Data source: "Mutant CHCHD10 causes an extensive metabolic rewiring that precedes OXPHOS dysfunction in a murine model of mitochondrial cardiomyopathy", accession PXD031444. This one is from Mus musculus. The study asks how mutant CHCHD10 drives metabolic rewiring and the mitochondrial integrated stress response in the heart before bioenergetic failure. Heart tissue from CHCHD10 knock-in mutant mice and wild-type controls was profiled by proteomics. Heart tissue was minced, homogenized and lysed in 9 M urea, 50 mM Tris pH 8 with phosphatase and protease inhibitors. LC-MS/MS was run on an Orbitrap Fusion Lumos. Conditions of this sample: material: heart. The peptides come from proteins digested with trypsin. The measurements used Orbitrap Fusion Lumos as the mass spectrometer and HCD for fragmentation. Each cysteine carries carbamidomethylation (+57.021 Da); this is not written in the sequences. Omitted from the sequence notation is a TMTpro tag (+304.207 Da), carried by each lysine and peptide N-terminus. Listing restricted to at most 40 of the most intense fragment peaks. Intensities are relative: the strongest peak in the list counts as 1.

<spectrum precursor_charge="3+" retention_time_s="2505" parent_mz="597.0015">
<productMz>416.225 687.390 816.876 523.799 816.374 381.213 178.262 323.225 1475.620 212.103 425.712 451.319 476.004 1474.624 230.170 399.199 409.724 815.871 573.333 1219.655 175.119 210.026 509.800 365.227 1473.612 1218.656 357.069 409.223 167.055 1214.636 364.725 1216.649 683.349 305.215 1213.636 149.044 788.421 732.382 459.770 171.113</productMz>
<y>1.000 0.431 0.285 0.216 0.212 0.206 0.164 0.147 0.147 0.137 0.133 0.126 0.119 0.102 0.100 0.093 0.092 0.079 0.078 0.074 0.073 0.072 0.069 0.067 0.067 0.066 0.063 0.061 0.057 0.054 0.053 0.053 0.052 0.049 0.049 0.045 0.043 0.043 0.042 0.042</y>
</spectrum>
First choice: RSEGALQVLDPGSR (high, 90%)
Modifications: only the fixed ones; Precursor error: +0.7 ppm; Explained intensity: 40%; Backbone bonds with an ion: 5 of 13; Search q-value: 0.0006; Species: Mus musculus; Measured neutral mass: 1787.983 Da; Stretches of unproven order: R1-L6, L9-D10, P11-S13
Peak identities:
y1	175.119
y4	416.225
b6^2	459.770
b7^2	523.799
b8^2	573.333
b10^2	687.390
y4-NH3	399.199
b5-NH3	788.421
tag ion	305.215